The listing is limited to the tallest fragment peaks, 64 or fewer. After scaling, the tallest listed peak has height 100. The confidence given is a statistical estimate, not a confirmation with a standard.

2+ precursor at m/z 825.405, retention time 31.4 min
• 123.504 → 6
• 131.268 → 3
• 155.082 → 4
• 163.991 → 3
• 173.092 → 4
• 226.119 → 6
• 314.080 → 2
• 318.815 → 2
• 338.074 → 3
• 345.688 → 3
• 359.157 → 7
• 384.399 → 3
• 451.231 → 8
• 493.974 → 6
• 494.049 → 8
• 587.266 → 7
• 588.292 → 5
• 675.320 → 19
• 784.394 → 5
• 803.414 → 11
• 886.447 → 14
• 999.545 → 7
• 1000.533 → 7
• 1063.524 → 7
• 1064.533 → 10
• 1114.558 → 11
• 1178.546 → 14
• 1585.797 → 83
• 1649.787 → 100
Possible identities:
#1 ATADLDLM[Oxidation]KSHRFE (0.99)
Mods: oxidation on M8
Formula: C70H112N20O24S
Theoretical neutral mass: 1648.7879 Da
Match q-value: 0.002
Order taken from the database: A1-T2, A3-D4, L7-M8, R12-E14
Identified fragments:
y(3): 451.231
y(4): 588.292
y(5): 675.320
y(6): 803.414
y(8): 1063.524
y(9): 1178.546
b(2): 173.092
b(4): 359.157
b(6): 587.266
y(7)-CH4SO: 886.447
y(9)-CH4SO: 1114.558
b(2)-H2O: 155.082
b(3)-H2O: 226.119
p: 1649.787

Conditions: Sample: Homo sapiens. Sample conditions: strain: C1R.B*35:01; material: B-lymphoblastoid cells; genotype: transfected with HLA-B*35:01; treatment: uninfected; extract: HLA class I peptides immunopurified with W6/32 antibody; fraction: pool 8. Note that the peptides were measured with no protease digestion. Spectra from Q Exactive.